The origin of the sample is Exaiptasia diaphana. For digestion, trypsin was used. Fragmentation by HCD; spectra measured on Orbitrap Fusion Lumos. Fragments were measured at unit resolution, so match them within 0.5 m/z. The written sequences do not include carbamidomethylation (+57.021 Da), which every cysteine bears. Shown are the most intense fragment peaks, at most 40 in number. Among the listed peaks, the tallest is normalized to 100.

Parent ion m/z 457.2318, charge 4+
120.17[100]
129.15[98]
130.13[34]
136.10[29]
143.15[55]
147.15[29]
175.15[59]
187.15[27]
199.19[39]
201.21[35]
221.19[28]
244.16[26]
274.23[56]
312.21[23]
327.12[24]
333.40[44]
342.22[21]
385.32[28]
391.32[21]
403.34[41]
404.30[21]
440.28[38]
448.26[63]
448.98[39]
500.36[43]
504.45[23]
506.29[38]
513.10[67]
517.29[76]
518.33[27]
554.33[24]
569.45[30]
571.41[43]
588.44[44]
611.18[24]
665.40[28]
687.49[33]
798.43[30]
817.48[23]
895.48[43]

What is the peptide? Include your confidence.
#1 KFDDFQKDLTANEVR (confidence 0.99)

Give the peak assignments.
F immonium = 120.17 | y1 = 175.15 | y2 = 274.23 | b5++ = 327.12 | b8+++ = 342.22 | y3-H2O = 385.32 | b3 or b6++ = 391.32 | y3 = 403.34 | b4 = 506.29 | b8++ = 513.10 | y4 = 517.29 | y4 13C = 518.33 | b9++ = 569.45 | y5 = 588.44 | b14-H2O++ = 817.48

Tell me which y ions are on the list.
y1, y2, y3, y4 and y5.

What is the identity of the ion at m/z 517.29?
That's y4 at m/z 517.29, in other words the last 4 residues (NEVR), charge 1+.

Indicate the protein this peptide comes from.
Spectrin alpha chain (A0A913XIN2), residues 1115 to 1129.